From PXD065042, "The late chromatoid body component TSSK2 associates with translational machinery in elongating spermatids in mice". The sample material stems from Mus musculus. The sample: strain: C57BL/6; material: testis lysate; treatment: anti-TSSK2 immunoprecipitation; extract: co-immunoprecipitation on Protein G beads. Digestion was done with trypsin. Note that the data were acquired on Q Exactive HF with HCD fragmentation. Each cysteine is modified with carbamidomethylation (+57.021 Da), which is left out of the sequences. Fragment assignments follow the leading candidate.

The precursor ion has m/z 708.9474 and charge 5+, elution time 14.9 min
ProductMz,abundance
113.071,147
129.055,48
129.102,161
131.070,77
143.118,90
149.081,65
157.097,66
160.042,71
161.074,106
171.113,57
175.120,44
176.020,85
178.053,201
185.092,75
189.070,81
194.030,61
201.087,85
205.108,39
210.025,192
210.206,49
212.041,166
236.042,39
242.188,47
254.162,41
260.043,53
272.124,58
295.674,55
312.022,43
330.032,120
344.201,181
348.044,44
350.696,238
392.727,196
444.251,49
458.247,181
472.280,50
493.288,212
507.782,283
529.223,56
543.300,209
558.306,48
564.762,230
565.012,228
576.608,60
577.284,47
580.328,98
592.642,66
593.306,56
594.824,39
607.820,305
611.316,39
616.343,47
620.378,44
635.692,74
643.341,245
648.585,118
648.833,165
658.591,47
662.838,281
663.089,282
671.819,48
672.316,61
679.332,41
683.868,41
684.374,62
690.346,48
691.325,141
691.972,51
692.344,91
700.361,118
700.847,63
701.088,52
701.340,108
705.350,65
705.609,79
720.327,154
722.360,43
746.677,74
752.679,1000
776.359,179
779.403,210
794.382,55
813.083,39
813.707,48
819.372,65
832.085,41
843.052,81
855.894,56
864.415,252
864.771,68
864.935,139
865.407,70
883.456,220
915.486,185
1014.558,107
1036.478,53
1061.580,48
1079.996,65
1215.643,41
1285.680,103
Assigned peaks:
ion	m/z
y1 +R	175.120
y6 2+	350.696
y12 2+	679.332
y16 2+	864.415
y16 3+	576.608
y19 3+ +GTE	672.316
y20 2+ +G	1036.478
y20 3+	691.325
y21 2+ +S	1079.996
y21 3+	720.327
y22 3+ +P	752.679
y23 3+ +A	776.359
y24 3+ +E	819.372
y25 3+ +A	843.052
b2 +PR	254.162
b5 +PAA	493.288
b6 2+ +P	295.674
b7 2+ +P	344.201
b8 2+ +P	392.727
b9 +M	915.486
b9 2+	458.247
b10 +V	1014.558
b10 2+	507.782
b11 2+ +A	543.300
b12 2+ +E	607.820
b13 +A	1285.680
b13 2+	643.341
y16-NH3 2+	855.894
internal VA-CO	143.118
internal PS-CO	157.097
internal VA	171.113
internal PS	185.092
internal AE	201.087
internal AEA	272.124
internal PSGGTE	529.223
Match: PRPAAPPPMVAEAPSGGTEPGSEGERAEDSGQRPR
ID confidence: 99%
Elemental formula: C146H234N48O53S
Calculated mass: 3539.6812 Da
Intensity explained: 48%
Protein match: Y-box-binding protein 2 (Ybx2, Q9Z2C8)
Precursor neutral mass: 3539.701 Da
Order not shown by the fragments: P1-R2, P3-A5, G17-E19, P20-E23, G24-D29, S30-P34